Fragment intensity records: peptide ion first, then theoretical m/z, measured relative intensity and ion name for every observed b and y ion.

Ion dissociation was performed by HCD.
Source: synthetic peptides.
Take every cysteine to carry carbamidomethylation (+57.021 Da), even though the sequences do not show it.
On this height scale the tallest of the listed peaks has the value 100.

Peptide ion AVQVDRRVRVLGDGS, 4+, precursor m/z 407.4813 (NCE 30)
106.050 19 y1
163.071 2 y2
171.113 7 b2
299.171 5 b3
360.884 3 b9^3+
372.220 7 y10^3+
443.585 2 y12^3+
450.609 9 b12^3+
486.271 39 y13^3+
488.951 100 b13^3+
507.958 41 b14^3+
519.294 23 y14^3+
557.826 3 y10^2+
590.357 1 b10^2+

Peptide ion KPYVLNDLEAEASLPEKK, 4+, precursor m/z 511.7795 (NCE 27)
147.113 10 y1
226.155 10 b2
251.155 7 y4^2+
275.208 16 y2
301.189 2 b5^2+
324.850 3 y9^3+
351.213 3 y6^2+
386.732 12 y7^2+
389.218 10 b3
404.250 2 y3
405.559 9 y11^3+
415.724 22 b7^2+
443.901 2 y12^3+
451.253 20 y8^2+
486.772 73 y9^2+
488.287 74 b4
501.303 53 y4
551.293 100 y10^2+
572.306 2 b10^2+
601.371 39 b5
607.835 27 y11^2+
614.387 8 y5
639.339 2 y17^3+
665.348 38 y12^2+
701.419 22 y6
715.414 13 b6
722.370 31 y13^2+
772.456 27 y7
830.441 86 b7
901.499 11 y8
943.525 8 b8
972.536 10 y9
1101.579 3 y10

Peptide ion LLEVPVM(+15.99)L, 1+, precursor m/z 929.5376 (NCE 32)
227.175 23 b2
279.137 56 y2
356.218 30 b3
378.206 9 y3
455.286 5 b4
475.258 100 y4
552.339 5 b5
574.327 10 y5
651.408 2 b6

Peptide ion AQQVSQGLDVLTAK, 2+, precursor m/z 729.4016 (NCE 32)
147.113 9 y1
200.103 85 b2
218.150 14 y2
319.198 31 y3
328.162 90 b3
427.230 18 b4
432.282 30 y4
514.262 4 b5
531.350 24 y5
629.854 1 y12^2+
642.321 1 b6
646.377 21 y6
759.461 9 y7
816.483 54 y8
944.541 15 y9
1031.573 100 y10
1130.642 38 y11
1258.700 18 y12